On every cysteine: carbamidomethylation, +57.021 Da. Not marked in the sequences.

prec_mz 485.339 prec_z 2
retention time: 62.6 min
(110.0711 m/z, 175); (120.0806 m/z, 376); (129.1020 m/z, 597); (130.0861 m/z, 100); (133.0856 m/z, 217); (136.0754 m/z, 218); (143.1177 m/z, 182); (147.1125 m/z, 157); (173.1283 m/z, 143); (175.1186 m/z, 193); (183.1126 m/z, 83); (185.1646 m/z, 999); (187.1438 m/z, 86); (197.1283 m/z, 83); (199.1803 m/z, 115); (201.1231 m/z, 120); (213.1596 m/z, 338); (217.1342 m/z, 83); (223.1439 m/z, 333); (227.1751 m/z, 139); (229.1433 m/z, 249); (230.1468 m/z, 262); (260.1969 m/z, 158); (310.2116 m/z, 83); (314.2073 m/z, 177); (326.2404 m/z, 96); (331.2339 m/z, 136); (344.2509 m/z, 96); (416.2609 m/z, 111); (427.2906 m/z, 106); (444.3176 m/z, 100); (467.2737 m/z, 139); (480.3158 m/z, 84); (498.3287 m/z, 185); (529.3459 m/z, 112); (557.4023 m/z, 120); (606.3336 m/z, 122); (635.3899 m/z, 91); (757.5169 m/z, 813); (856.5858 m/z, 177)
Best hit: IVSLLLALK - confident, 99%
Chemical formula: C47H88N10O11
Intensity explained: 56%
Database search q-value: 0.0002
Observed mass: 968.663 Da
Residues whose order the peaks leave open: S3-L4
Fragment ions: {"y(1)-H2O": 129.10, "y(1)-NH3": 130.09, "y(1)": 147.11, "internal-SL-CO": 173.13, "internal-SL-H2O": 183.11, "a(2)": 185.16, "internal-LL-CO": 199.18, "internal-SL": 201.12, "b(2)": 213.16, "internal-LL": 227.18, "y(2)": 260.20, "y(3)-NH3": 314.21, "y(3)": 331.23, "y(4)-NH3": 427.29, "y(4)": 444.32, "y(5)": 557.40, "y(7)": 757.52, "y(8)": 856.59}

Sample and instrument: The biological source of the sample is Drosophila melanogaster. Experimental condition: material: ovary; genotype: transgenic Zucchini-TurboID; treatment: bait: Zucchini-TurboID; extract: streptavidin-enriched biotinylated peptides. Digested with trypsin. The instrument was Orbitrap Eclipse, and the fragmentation method was HCD.